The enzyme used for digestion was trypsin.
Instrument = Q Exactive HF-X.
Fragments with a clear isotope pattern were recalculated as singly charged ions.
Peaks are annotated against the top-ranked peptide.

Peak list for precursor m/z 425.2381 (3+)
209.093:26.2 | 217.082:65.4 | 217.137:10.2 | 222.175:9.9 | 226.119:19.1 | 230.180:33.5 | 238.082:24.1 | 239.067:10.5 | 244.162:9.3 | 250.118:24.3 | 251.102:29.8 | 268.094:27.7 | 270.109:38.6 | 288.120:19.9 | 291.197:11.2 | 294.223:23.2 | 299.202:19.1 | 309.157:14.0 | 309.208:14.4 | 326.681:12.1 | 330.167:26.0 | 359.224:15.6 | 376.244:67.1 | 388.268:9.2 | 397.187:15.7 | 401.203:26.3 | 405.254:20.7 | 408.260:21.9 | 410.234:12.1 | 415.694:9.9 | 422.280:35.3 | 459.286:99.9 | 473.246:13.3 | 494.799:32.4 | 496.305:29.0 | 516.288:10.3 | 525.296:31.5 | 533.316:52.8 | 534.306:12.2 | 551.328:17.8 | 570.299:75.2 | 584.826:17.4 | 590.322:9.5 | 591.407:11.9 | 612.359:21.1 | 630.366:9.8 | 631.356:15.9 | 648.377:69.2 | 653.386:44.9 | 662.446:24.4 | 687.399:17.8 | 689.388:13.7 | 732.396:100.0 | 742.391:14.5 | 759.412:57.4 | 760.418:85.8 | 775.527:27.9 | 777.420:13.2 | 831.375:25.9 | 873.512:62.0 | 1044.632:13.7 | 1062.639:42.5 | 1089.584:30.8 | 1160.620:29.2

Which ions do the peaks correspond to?
y(3) +PQK[+4.0251] at 376.244 | y(5) +K[+4.0251]T[+79.9663] at 689.388 | y(6) +A at 760.418 | y(7) +L at 873.512 | y(9) +SE at 1089.584 | y(10) +A at 1160.620 | b(4) at 401.203 | b(7) 2+ +LAK[+4.0251] at 359.224 | y(4)-H3PO4 at 459.286 | y(5)-H3PO4 at 591.407 | y(6)-H3PO4 at 662.446 | y(7)-H3PO4 at 775.527 | y(7)-H3PO4 2+ at 388.268 | y(9)-H3PO4 2+ at 496.305 | y(10)-H3PO4 at 1062.639 | a(3) at 244.162 | internal ASE-H2O at 270.109 | internal ASE at 288.120 | internal SEL at 330.167

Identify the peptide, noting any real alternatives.
LASELAK[+4.0251]T[+79.9663]PQK[+4.0251], probability 0.99